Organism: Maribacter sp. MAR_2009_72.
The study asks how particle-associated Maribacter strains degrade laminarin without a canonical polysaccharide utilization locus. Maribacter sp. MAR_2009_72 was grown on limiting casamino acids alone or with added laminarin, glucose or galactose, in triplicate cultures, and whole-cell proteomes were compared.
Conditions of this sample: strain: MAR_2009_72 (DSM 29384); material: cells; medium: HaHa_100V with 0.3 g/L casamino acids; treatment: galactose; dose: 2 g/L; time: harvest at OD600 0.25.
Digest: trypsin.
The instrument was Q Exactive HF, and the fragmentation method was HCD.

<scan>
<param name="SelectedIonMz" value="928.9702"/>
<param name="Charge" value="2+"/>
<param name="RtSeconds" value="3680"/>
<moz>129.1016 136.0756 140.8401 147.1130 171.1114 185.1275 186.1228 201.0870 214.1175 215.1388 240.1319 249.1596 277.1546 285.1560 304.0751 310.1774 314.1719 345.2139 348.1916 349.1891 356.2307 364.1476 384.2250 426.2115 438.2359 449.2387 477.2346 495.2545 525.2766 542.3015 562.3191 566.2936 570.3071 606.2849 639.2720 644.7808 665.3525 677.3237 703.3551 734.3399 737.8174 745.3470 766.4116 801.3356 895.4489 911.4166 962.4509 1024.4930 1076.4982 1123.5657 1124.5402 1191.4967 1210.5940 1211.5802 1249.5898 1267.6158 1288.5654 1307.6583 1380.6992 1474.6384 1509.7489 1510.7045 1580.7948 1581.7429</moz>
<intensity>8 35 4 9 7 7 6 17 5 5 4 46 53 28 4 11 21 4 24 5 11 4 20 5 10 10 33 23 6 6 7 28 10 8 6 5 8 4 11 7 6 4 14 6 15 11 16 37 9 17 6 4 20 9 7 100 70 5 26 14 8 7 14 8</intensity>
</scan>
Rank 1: YLAEIGSVEETVAGQYK
Assignment confidence: almost certain
Mods: none; Formula: C83H129N19O29; Calculated mass: 1855.9204 Da; Precursor error: +3.0 ppm; Matched intensity: 61%; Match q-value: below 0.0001; Order not fixed by the main ion series: Y1-L2, T11-V12
Explained peaks:
| m/z | ion |
|---|---|
| 129.1016 | y1-H2O |
| 136.0756 | Imm-Y |
| 147.1130 | y1 |
| 185.1275 | int(LA) |
| 201.0870 | int(AE) |
| 249.1596 | a2 |
| 277.1546 | b2 |
| 310.1774 | y2 |
| 314.1719 | int(LAE) |
| 348.1916 | b3 |
| 438.2359 | y3 |
| 449.2387 | a4 |
| 477.2346 | b4 |
| 495.2545 | y4 |
| 566.2936 | y5 |
| 766.4116 | y7 |
| 895.4489 | y8 |
| 1024.4930 | y9 |
| 1123.5657 | y10 |
| 1210.5940 | y11 |
| 1267.6158 | y12 |
| 1380.6992 | y13 |
| 1509.7489 | y14 |
| 1580.7948 | y15 |
Further peaks fit a co-eluting peptide: GINVWPDNPMGAGAEAMK, charge 2, m/z 929.43; its peaks: b2 171.1114, b3 285.1560, y3 349.1891, b4 384.2250, b5 570.3071, y7 677.3237, y13 1288.5654, y14 1474.6384